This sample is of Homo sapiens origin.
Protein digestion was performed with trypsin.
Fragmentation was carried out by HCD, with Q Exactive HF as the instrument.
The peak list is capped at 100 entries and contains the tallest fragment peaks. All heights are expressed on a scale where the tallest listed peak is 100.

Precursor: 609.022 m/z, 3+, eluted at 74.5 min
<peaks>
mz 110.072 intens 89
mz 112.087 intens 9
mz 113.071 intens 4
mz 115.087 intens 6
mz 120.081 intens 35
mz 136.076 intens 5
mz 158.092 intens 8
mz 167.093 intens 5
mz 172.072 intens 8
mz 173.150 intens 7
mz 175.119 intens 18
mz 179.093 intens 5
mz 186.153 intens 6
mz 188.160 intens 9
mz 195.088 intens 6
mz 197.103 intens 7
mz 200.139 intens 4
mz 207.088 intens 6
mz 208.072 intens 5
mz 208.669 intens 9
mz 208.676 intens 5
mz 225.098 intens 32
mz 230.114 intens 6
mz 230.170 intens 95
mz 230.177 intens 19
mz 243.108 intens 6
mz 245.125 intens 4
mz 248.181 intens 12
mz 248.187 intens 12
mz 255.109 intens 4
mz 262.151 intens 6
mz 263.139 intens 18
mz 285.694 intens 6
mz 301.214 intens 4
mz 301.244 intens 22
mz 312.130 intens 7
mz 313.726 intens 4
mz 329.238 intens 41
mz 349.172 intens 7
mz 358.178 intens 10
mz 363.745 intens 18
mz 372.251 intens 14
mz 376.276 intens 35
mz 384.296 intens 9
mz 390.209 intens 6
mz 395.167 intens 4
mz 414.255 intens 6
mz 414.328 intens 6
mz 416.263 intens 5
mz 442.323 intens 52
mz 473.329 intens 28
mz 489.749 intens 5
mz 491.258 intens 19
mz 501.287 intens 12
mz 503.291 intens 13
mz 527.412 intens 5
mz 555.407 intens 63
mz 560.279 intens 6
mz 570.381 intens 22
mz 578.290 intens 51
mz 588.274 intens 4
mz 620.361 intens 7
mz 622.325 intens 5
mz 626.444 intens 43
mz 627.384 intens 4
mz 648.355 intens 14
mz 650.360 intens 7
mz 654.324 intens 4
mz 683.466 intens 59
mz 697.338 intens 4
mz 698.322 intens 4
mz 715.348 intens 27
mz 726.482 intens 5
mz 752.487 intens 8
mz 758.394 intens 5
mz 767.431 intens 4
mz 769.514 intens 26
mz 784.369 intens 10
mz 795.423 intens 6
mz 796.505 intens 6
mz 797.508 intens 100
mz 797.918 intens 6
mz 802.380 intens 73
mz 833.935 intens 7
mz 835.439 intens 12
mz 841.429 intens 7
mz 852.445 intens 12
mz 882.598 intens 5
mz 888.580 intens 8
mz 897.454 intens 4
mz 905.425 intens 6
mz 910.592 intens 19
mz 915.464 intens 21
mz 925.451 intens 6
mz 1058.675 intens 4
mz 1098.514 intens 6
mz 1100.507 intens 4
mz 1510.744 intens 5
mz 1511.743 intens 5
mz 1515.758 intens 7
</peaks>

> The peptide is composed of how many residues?
Residues: 15.

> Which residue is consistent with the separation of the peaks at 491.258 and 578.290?
The residue matching the gap of 87.032 is serine (S), residue mass 87.032.

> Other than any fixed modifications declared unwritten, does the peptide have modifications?
Yes, the following: a TMT 6/10/11-plex tag on the N-terminus.

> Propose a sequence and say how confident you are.
(tmt)-VILAGNLLSHSTQSR, confident

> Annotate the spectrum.
797.508 = b(6); 230.170 = intact tag; 110.072 = immonium H; 802.380 = y(7); 555.407 = b(3); 683.466 = b(5); 442.323 = b(2); 578.290 = y(5); 626.444 = b(4); 329.238 = b(1); 225.098 = SH internal; 715.348 = y(6); 769.514 = a(6); 301.244 = a(1); 915.464 = y(8); 491.258 = y(4); 910.592 = b(7); 175.119 = y(1); 358.178 = y(6)++; 784.369 = y(7)-H2O; 112.087 = immonium R-NH3; 158.092 = y(1)-NH3; 172.072 = GN internal; 197.103 = SH-CO internal; 349.172 = y(6)-H2O++; 312.130 = SHS internal; 560.279 = y(5)-H2O; 207.088 = SH-H2O internal; 230.114 = TQ internal; 243.108 = AGN internal; 390.209 = y(3); 414.328 = a(2); 262.151 = y(2); 882.598 = a(7); 527.412 = a(3); 698.322 = y(6)-NH3; 897.454 = y(8)-H2O; 697.338 = y(6)-H2O; 245.125 = y(2)-NH3